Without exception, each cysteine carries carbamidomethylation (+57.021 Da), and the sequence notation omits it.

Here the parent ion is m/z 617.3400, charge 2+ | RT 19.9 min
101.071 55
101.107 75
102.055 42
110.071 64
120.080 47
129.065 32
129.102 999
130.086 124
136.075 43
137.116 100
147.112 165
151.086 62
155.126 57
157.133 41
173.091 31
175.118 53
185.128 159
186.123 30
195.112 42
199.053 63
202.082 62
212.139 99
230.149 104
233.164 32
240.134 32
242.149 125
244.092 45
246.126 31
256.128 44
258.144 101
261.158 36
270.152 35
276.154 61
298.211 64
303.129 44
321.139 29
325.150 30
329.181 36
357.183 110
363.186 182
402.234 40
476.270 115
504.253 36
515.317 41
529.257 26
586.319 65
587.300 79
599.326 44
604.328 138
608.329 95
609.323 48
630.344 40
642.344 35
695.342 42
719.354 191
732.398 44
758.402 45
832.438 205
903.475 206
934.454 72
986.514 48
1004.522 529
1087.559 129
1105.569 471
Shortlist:
1) KTTALDQLSEK: probable
Formula: C52H92N14O20; Theoretical neutral mass: 1232.6612 Da; Precursor error: +3.4 ppm; Share of listed intensity explained: 77%; Source protein: Centromere protein F (CENPF, P49454); Position in protein: 1973-1983; Neutral mass: 1232.665 Da; Order not fixed by the main ion series: none
Ion assignments:
101.071 55 imm(Q)
101.107 75 a(1)
102.055 42 imm(E)
110.071 64 ?
120.080 47 ?
129.065 32 ?
129.102 999 y(1)-H2O
130.086 124 y(1)-NH3
136.075 43 ?
137.116 100 ?
147.112 165 y(1)
151.086 62 ?
155.126 57 ?
157.133 41 int. AL-CO
173.091 31 int. TA
175.118 53 ?
185.128 159 int. AL
186.123 30 ?
195.112 42 ?
199.053 63 ?
202.082 62 ?
212.139 99 b(2)-H2O
230.149 104 b(2)
233.164 32 ?
240.134 32 ?
242.149 125 int. QL
244.092 45 int. DQ
246.126 31 ?
256.128 44 ?
258.144 101 y(2)-H2O
261.158 36 ?
270.152 35 ?
276.154 61 y(2)
298.211 64 ?
303.129 44 ?
321.139 29 ?
325.150 30 ?
329.181 36 int. QLS
357.183 110 ?
363.186 182 y(3)
402.234 40 b(4)
476.270 115 y(4)
504.253 36 ?
515.317 41 b(5)
529.257 26 ?
586.319 65 y(5)-H2O
587.300 79 y(5)-NH3
599.326 44 ?
604.328 138 y(5)
608.329 95 precursor-H2O++
609.323 48 ?
630.344 40 b(6)
642.344 35 ?
695.342 42 ?
719.354 191 y(6)
732.398 44 ?
758.402 45 b(7)
832.438 205 y(7)
903.475 206 y(8)
934.454 72 ?
986.514 48 y(9)-H2O
1004.522 529 y(9)
1087.559 129 b(10)
1105.569 471 y(10)

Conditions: The sample is from Homo sapiens. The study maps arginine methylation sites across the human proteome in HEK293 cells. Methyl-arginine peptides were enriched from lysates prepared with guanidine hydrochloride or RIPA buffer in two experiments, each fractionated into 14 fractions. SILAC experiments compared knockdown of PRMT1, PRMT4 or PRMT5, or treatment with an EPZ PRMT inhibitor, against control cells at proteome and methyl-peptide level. The sample: strain: HEK293; material: cells; extract: total proteome; method: SILAC labelling; fraction: 02. Enzyme: trypsin. Fragmentation used: HCD.